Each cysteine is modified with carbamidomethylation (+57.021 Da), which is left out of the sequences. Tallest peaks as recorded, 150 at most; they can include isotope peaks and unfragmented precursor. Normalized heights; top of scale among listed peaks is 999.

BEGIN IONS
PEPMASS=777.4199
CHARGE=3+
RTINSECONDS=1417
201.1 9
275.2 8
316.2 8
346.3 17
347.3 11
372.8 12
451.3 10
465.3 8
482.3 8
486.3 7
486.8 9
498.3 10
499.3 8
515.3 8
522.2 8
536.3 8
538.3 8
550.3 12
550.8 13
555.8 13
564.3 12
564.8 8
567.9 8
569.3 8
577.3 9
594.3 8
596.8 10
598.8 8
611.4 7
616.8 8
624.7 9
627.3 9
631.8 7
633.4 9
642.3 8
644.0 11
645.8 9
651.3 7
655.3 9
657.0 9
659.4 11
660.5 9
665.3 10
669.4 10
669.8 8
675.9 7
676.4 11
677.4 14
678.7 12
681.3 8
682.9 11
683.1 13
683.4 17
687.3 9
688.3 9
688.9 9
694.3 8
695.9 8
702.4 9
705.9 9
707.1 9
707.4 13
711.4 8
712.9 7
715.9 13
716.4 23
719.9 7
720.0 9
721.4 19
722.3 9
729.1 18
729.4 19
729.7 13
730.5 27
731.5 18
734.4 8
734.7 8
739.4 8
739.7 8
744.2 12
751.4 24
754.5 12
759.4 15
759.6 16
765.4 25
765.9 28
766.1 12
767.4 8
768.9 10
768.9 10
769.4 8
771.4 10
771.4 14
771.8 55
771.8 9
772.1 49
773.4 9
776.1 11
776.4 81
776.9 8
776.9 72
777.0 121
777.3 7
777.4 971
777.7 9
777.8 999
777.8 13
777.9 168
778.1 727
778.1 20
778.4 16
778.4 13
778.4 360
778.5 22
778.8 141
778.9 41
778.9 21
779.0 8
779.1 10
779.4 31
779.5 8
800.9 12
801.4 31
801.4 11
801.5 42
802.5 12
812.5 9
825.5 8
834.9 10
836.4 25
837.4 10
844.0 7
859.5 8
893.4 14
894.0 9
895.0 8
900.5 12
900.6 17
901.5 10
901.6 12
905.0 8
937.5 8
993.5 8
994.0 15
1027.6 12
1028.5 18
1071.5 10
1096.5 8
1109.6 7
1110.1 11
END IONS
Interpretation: LGDEETVRKAMEAVAAQGKAKK
Match probability: 0.99
Runners-up: none close
Mods: none
Elemental formula: C98H172N30O33S
Bonds covered: 7 of 21
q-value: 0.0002
Protein: Phosphoglycerate mutase 1 (PGAM1, P18669)
Residues: 233-254
Protein's organism: Homo sapiens
Observed mass: 2329.238 Da
Order taken from the database: L1-E5, T6-V14, Q17-K19
Matched peaks: 771.8 precursor-H2O+++, 801.5 y8, 730.5 y7, 765.4 b14++, 836.4 b16++, 729.1 b21+++, 346.3 y3, 800.9 b15++, 802.5 y8 13C, 659.4 y6, 894.0 y17++, 275.2 y2

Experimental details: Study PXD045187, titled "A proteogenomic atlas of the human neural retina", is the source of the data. Sample origin: Homo sapiens. Recorded for this sample: material: neural retina; clinical group: healthy (no visual impairment). Digested with chymotrypsin. Instrument: timsTOF Pro 2. Expect fragment mass errors of up to 0.5 m/z.